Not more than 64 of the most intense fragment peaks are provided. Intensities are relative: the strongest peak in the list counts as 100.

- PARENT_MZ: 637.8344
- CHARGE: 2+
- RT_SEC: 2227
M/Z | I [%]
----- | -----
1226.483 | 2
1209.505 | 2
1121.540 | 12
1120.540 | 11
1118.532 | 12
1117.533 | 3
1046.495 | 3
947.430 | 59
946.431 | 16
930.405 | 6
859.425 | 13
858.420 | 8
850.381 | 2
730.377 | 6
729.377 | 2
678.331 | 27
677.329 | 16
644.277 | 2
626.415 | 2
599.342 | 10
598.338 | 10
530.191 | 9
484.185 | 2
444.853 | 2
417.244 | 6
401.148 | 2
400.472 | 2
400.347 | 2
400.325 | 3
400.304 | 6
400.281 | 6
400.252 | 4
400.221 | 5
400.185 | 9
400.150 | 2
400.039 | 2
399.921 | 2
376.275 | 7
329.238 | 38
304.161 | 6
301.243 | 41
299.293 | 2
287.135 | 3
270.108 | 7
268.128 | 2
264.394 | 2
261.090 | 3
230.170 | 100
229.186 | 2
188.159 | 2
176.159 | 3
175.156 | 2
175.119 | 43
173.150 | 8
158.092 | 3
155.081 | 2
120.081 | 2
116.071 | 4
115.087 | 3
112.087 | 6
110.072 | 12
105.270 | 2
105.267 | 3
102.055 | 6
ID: (tmt)-VPGDMEIER - almost certain
Modified residues: a TMT 6/10/11-plex tag on the N-terminus; Chemical formula: C51[13C]4H92N13[15N]O18S; Theoretical neutral mass: 1273.6539 Da; Precursor mass error: +0.3 ppm; Intensity explained: 55%; From protein: Cytoglobin (Cygb, Q921A4); Location: 4-12; Taxon: Rattus norvegicus; Precursor neutral mass: 1273.654 Da; Residues whose order the peaks leave open: P2-D4
Explained peaks:
- imm E, 102.055
- imm R-NH3, 112.087
- y1-NH3, 158.092
- y1, 175.119
- tag ion, 230.170
- PGD internal, 270.108
- y2-NH3, 287.135
- a1, 301.243
- y2, 304.161
- b1, 329.238
- y3-NH3, 400.221
- PGDM internal, 401.148
- y3, 417.244
- PGDME internal, 530.191
- b4, 598.338
- y5, 677.329
- b5, 729.377
- b6, 858.420
- y8, 946.431

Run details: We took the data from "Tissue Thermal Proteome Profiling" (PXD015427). Organism: Rattus norvegicus. Heated tissue or blood lysates processed with modified SP3, trypsin digestion, TMT10 labelling; shotgun LC-MS/MS on Q Exactive and Orbitrap Fusion Lumos. Proteolytic enzyme: trypsin. Fragmentation: HCD.